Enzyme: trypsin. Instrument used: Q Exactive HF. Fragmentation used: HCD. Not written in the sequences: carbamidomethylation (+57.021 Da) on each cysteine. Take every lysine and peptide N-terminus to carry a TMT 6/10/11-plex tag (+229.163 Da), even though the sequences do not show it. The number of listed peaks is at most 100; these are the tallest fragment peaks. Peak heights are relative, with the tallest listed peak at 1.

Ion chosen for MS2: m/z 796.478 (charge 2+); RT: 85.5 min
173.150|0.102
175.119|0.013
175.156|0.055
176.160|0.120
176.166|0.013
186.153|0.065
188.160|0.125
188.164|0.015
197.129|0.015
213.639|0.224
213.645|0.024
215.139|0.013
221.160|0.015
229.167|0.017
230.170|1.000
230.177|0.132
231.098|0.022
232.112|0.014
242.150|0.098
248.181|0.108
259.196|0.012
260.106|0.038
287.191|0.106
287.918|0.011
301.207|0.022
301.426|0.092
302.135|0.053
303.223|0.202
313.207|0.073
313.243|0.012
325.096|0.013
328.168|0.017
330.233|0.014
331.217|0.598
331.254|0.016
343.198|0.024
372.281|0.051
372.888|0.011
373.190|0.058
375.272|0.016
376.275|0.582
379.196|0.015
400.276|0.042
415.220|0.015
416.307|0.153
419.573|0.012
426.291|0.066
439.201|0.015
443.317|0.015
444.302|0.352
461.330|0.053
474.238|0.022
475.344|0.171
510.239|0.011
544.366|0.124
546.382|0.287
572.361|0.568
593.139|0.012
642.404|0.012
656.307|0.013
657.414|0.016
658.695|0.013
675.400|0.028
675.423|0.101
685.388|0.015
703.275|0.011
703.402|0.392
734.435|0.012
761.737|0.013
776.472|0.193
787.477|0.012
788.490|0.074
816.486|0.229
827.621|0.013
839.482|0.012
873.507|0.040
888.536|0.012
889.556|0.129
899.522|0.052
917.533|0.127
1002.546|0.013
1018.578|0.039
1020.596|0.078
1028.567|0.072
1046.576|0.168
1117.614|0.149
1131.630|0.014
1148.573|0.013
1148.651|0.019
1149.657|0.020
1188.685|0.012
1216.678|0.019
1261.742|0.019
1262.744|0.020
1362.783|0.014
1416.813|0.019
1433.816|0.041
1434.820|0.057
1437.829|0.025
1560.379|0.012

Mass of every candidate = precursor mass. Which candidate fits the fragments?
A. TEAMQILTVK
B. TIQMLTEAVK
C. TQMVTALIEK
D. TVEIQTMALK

Best fit: B

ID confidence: near certain, 99%
Labelled peaks:
376.275 y1
475.344 y2
546.382 y3
675.423 y4
776.472 y5
889.556 y6
1020.596 y7
1148.651 y8
1261.742 y9
331.217 b1
444.302 b2
572.361 b3
703.402 b4
816.486 b5
917.533 b6
1046.576 b7
1117.614 b8
1216.678 b9
657.414 y4-H2O
1131.630 y8-NH3
426.291 b2-H2O
685.388 b4-H2O
899.522 b6-H2O
1028.567 b7-H2O
303.223 a1
416.307 a2
544.366 a3
788.490 a5
1018.578 a7
1188.685 a9
787.477 p-H2O^2
197.129 internal LT-H2O
215.139 internal LT
231.098 internal TE
232.112 internal QM-CO
242.150 internal IQ
260.106 internal QM
302.135 internal TEA
373.190 internal IQM
415.220 internal LTEA
474.238 internal QMLT
230.170 whole tag
1149.657 y8 M+1
1262.744 y9 M+1